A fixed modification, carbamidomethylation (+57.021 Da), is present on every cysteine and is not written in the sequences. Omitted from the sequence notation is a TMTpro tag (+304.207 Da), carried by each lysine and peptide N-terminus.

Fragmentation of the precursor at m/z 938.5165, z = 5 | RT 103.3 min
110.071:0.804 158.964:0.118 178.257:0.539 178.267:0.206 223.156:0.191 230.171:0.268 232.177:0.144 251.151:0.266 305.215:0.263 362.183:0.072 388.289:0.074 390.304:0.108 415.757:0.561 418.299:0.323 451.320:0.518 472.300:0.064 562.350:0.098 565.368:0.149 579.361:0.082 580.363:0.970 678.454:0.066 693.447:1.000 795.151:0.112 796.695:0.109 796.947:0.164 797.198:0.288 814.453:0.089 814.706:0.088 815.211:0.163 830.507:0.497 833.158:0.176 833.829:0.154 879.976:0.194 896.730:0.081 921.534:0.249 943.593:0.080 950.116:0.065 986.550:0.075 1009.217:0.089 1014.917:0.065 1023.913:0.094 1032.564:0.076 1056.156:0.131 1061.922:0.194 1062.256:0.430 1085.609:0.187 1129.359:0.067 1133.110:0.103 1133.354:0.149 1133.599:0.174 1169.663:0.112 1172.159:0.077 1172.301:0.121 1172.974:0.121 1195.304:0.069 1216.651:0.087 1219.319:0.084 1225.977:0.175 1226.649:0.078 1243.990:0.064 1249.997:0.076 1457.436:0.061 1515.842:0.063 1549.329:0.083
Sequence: IFLQDIKKPDRDDWESGLNAMECALHLEK - 99%
PTMs: only the fixed ones | Mass error: +4.5 ppm | Explained intensity: 61% | Cleavages seen: 16 of 28 | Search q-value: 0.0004 | From protein: Ferritin heavy chain (Fth1, P09528) | Organism: Mus musculus | Precursor neutral mass: 4687.546 Da | Stretches of unproven order: Q4-D5, I6-K8, P9-D10, R11-D13, W14-L18, M21-E22, C23-A24
Peaks accounted for: 451.320: y1, 580.363: y2, 693.447: y3, 830.507: y4, 415.757: y4++, 943.593: y5, 472.300: y5++, 418.299: b1, 565.368: b2, 678.454: b3, 921.534: b5, 950.116: b8++, 1056.156: b10++, 833.158: b13+++, 1023.913: b18+++, 1061.922: b19+++, 1085.609: b20+++, 1172.301: b22+++, 562.350: y2-H2O, 390.304: a1, 223.156: int(LH-CO), 251.151: int(LH), 110.071: immonium H, 305.215: whole tag, 1062.256: b19+++ M+1

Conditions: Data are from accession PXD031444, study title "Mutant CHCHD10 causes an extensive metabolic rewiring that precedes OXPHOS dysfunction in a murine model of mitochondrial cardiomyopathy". Organism: Mus musculus. Experimental condition: material: heart. The proteins had been digested by trypsin. Acquisition details: instrument Orbitrap Fusion Lumos, fragmentation HCD.